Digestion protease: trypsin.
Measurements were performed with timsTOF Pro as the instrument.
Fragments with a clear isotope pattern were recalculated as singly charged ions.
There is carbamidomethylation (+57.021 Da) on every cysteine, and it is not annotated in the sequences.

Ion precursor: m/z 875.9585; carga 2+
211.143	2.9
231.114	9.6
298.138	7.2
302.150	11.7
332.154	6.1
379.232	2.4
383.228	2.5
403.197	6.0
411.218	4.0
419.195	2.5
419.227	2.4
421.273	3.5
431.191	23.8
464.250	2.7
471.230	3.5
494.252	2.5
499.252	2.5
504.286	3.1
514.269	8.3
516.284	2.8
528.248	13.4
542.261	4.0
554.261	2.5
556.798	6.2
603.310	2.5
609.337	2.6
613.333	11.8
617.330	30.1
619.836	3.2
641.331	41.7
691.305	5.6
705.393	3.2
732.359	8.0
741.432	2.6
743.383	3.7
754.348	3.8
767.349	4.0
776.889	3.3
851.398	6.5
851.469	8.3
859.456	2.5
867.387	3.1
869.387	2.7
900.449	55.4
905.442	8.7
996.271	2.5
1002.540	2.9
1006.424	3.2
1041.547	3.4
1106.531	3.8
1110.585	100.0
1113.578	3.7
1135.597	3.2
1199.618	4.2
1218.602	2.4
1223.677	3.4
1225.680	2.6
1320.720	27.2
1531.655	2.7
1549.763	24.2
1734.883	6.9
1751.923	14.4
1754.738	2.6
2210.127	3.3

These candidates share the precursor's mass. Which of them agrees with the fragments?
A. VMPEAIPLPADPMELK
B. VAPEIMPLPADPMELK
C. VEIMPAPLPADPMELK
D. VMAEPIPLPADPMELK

Pick D, VMAEPIPLPADPMELK. Count of matched b and y ions: 9 for A, 6 for B, 6 for C and 12 for D.

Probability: 0.99
Identified fragments: 211.143 int PI; 231.114 b(2); 298.138 int AEP; 302.150 b(3); 379.232 int PLPA; 403.197 a(4); 431.191 b(4); 471.230 int PMEL; 528.248 b(5); 613.333 a(6); 617.330 y(5); 641.331 b(6); 732.359 y(6); 851.469 b(8); 900.449 y(8); 1110.585 y(10); 1223.677 y(11); 1320.720 y(12)